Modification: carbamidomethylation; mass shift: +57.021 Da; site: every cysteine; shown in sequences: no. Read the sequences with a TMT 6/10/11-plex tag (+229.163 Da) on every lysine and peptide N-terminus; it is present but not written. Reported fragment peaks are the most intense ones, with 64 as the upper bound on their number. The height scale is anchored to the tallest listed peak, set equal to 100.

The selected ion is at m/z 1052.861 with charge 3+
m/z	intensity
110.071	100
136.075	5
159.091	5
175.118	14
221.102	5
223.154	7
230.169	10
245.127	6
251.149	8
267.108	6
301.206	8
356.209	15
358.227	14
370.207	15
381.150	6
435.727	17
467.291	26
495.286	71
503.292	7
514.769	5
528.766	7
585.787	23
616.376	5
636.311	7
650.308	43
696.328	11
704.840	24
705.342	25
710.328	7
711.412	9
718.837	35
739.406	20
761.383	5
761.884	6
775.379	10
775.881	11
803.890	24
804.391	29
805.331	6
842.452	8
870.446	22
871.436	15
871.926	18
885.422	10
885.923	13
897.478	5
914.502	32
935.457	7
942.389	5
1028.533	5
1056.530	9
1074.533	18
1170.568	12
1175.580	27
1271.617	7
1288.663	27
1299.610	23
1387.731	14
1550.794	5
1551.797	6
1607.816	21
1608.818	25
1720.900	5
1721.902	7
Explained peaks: 175.118 = y1, 503.292 = y5, 616.376 = y6, 914.502 = y9, 1074.533 = y10, 1175.580 = y11, 1288.663 = y12, 1387.731 = y13, 1550.794 = y14, 1607.816 = y15, 1720.900 = y16, 301.206 = b1, 358.227 = b2, 495.286 = b3, 739.406 = b5, 370.207 = b5++, 870.446 = b6, 435.727 = b6++, 1056.530 = b7, 528.766 = b7++, 1170.568 = b8, 585.787 = b8++, 1299.610 = b9, 650.308 = b9++, 718.837 = b10++, 775.379 = b11++, 803.890 = b12++, 885.422 = b13++, 897.478 = y9-NH3, 710.328 = b10-NH3++, 467.291 = a3, 711.412 = a5, 842.452 = a6, 1028.533 = a7, 1271.617 = a9, 223.154 = HL-CO internal, 245.127 = PF internal, 251.149 = HL internal, 267.108 = EH internal, 381.150 = NEH internal, 805.331 = PFMWNE internal, 110.071 = H immonium, 136.075 = Y immonium, 159.091 = W immonium, 230.169 = whole tag, 775.881 = b11++ M+1, 804.391 = b12++ M+1, 885.923 = b13++ M+1, 1551.797 = y14 M+1, 1608.818 = y15 M+1, 1721.902 = y16 M+1
Best hit: AGHPFMWNEHLGYVLTCPSNLGTGLR
ID confidence: confident
Close rivals: -
Molecular formula: C139[13C]4H215N38[15N]O38S2
Explained intensity: 85%
Bonds covered: 19 of 25
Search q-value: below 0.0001
Measured neutral mass: 3155.561 Da

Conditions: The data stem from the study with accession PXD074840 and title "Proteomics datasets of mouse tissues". Biological source: Mus musculus. Experimental condition: strain: C57BL/6N; sex: male and female mixed in TMT set. Peptides were generated by digestion with trypsin. How were the spectra acquired? On Orbitrap Exploris 240, using HCD.